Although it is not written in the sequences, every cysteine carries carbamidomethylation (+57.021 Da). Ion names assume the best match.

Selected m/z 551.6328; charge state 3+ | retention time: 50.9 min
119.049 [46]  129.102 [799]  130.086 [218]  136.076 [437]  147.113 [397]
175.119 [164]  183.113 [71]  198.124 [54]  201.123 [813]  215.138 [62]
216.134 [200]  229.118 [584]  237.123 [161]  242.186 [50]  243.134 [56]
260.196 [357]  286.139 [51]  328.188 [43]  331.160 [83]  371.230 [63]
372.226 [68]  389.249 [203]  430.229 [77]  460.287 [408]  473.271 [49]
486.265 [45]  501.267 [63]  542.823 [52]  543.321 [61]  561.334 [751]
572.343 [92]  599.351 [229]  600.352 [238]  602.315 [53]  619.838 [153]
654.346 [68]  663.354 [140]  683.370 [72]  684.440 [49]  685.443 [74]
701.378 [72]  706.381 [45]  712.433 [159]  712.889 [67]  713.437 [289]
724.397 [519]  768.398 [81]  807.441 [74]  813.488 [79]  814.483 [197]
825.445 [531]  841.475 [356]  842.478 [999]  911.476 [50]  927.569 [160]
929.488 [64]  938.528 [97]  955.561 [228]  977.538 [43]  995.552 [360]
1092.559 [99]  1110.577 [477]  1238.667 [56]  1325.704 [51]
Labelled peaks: y1 +R (175.119), y3 +TL (389.249), y4 +A (460.287), y5 +T (561.334), y6 +Y (724.397), y7 +T (825.445), y8 +L (938.528), y9 +G (995.552), y10 +D (1110.577), y11 +K (1238.667), y11(2+) (619.838), y12 +S (1325.704), y12(2+) (663.354), y13(2+) +V (712.889), b2 +VE (229.118), b3 +V (328.188), b9 (929.488), b10 +Y (1092.559), y3-NH3 (372.226), y6-H2O (706.381), y7-H2O (807.441), y9-H2O (977.538), y12-H2O(2+) (654.346), y14-H2O(2+) (768.398), b9-H2O (911.476), a2 (201.123), int. SK-H2O (198.124), int. LT (215.138), int. SK (216.134), int. DGL (286.139), int. SKD (331.160), int. VSKD (430.229), immonium Y (136.076)
ID: VEVSKDGLTYTATLR (prob. 0.99)
PTMs: none; Mass error: -0.9 ppm; Share of listed intensity explained: 54%; Bond coverage: 12 of 14; Species: Streptococcus mutans; Observed mass: 1651.877 Da

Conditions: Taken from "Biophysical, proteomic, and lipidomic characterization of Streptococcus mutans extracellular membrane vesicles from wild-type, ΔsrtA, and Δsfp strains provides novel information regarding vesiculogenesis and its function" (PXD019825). Taxon: Streptococcus mutans serotype C. The sample: material: cytoplasmic membrane; medium: Terleckyj defined medium; genotype: srtA deletion. The proteins underwent trypsin digestion. Run on Q Exactive HF.